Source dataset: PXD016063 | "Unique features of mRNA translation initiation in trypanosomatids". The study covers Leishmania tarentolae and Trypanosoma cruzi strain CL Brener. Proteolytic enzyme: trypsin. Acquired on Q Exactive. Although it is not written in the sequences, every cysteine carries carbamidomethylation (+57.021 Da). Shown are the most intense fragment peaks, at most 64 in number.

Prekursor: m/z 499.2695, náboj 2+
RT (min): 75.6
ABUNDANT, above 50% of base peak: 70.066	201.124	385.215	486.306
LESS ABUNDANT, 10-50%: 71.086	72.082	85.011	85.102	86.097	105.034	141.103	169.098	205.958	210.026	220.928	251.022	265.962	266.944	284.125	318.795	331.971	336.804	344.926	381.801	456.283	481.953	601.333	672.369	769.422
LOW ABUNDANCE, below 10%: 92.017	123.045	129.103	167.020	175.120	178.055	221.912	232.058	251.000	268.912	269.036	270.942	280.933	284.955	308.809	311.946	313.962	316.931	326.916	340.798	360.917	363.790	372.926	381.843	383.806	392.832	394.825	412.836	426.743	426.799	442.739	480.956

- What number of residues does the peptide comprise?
  9 amino acid residues.

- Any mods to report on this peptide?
  None to report.

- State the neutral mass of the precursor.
  996.524 Da, where the mass equals 2 times (m/z − 1.00728).

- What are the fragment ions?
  [(70.066, "immonium P"), (86.097, "immonium L/I"), (175.120, "y1+"), (201.124, "a2+"), (284.125, "int PAD"), (385.215, "y7++"), (486.306, "y4+"), (601.333, "y5+"), (672.369, "y6+"), (769.422, "y7+")]

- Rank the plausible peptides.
  DLPADPITR [99%]

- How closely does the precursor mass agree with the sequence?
  Against the calculated m/z of 499.2693, the error is +0.4 ppm.

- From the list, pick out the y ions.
  y1, y4, y5, y6 and y7.

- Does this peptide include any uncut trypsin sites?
  No missed cleavages.